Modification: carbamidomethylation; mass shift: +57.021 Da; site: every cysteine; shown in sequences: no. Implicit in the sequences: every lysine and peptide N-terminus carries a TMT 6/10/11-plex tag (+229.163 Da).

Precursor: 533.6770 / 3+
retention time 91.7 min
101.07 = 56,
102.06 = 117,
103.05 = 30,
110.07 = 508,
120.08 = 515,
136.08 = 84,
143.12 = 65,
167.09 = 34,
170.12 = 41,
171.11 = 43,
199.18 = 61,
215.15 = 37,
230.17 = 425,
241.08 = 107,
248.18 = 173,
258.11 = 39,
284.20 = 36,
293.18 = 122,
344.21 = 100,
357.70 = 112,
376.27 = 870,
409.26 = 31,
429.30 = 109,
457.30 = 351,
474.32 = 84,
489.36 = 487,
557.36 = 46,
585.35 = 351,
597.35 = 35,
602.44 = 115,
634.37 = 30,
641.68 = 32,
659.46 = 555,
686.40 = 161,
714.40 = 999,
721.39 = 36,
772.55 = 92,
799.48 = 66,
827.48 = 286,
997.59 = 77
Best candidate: GGIQELIGLIK (almost certain)
Mods: only the fixed ones
Calculated mass: 1598.0173 Da
Matched intensity: 72%
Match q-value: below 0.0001
From protein: Replication factor C subunit 1 (Rfc1, P35601)
Location: 716-726
Neutral mass: 1598.009 Da
Stretches of unproven order: G1-G2
Peak labels: y1 +K (376.27), y2 +I (489.36), y3 +L (602.44), y4 +G (659.46), y5 +I (772.55), b2 +GG (344.21), b3 +I (457.30), b4 +Q (585.35), b5 +E (714.40), b6 +L (827.48), b8 +IG (997.59), a3 (429.30), a4 (557.36), a5 (686.40), a6 (799.48), int. GI-CO (143.12), int. GI (171.11), int. QE (258.11), int. LIG (284.20), imm. Q (101.07), imm. E (102.06), cleaved tag (230.17)

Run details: The sample analysed here came from Mus musculus. Conditions of this sample: material: CD4+ T cell blasts; extract: streptavidin affinity purification; mixed: p110δ-AviTag vs control pull-down, unstimulated vs TCR-stimulated. For digestion, trypsin was used. Fragment spectra were generated by HCD and measured on Q Exactive Plus.